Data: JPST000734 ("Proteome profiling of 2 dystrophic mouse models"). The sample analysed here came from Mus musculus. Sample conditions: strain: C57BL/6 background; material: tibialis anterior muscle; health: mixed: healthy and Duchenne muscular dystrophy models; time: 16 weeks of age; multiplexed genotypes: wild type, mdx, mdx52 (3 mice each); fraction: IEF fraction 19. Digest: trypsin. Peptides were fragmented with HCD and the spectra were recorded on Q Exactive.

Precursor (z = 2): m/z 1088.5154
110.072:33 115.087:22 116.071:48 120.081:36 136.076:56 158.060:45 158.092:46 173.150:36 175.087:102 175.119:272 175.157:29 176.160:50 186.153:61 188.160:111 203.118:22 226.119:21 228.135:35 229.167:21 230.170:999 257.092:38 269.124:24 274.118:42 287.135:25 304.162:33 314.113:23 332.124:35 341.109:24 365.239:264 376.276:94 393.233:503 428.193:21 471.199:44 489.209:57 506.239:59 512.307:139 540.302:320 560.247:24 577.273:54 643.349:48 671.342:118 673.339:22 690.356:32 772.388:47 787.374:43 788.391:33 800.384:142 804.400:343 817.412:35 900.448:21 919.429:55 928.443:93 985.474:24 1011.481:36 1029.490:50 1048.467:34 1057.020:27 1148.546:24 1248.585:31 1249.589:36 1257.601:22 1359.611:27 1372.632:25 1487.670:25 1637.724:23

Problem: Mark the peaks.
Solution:
175.119,y_1
304.162,y_2
506.239,y_3
577.273,y_4
690.356,y_5
804.400,y_6
919.429,y_7
1048.467,y_8
1248.585,y_10
393.233,b_1
540.302,b_2
671.342,b_3
800.384,b_4
928.443,b_5
1029.490,b_6
1257.601,b_8
1372.632,b_9
158.092,y_1-NH3
287.135,y_2-NH3
489.209,y_3-NH3
560.247,y_4-NH3
787.374,y_6-NH3
1359.611,y_11-NH3
1487.670,y_12-H2O
1011.481,b_6-H2O
365.239,a_1
512.307,a_2
643.349,a_3
772.388,a_4
900.448,a_5
228.135,NL internal
274.118,AW[Oxidation] internal
314.113,W[Oxidation]E-H2O internal
332.124,W[Oxidation]E internal
120.081,immonium F
136.076,immonium Y
230.170,tag ion
1249.589,y_10 13C

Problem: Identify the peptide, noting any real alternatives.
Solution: [TMT6plex]-YFMEQTVEDNLAW[Oxidation]ER (good, 90%)

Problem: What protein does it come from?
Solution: Myomesin 2 (Myom2, Q14BI5), residues 129 to 143.

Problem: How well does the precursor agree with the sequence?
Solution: m/z calculated: 1088.5146. Resulting error: +0.8 ppm.